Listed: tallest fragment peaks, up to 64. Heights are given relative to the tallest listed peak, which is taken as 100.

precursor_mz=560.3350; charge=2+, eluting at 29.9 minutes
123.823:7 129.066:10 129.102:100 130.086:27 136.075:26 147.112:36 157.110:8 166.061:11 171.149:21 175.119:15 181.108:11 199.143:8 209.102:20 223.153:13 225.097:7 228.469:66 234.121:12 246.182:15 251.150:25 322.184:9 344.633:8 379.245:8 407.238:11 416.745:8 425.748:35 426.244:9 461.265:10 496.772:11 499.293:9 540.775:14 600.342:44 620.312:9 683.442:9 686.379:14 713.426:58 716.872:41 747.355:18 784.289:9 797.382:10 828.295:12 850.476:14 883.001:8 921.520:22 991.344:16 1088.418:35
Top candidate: VVAHLTVQPR - 99%
Modifications: none
Formula: C50H86N16O13
Monoisotopic mass: 1118.6560 Da
Mass error: -0.5 ppm
Matched intensity: 30%
Bonds covered: 6 of 9
Source protein: Peroxidasin homolog (PXDN, Q92626)
Residues the ladder does not order: V7-P9
Assignments:
171.149	a2
175.119	y1
199.143	b2
322.184	int. AHL
379.245	a4
407.238	b4
416.745	y7-H2O++
425.748	y7++
461.265	y8++
499.293	y4
600.342	y5
713.426	y6
850.476	y7
921.520	y8

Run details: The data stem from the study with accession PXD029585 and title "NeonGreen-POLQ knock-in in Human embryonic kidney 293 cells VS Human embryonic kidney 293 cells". The sample material stems from Homo sapiens. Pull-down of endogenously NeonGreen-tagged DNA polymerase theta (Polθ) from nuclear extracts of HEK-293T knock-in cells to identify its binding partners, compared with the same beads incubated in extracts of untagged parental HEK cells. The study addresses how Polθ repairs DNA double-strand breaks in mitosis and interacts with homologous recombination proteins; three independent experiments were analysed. The sample: strain: HEK-293T; material: nuclear extract; extract: mNeonGreen-Trap immunoprecipitation. Protein cleavage by trypsin. The peptide ions were fragmented by HCD; the mass spectrometer was Orbitrap Exploris 480.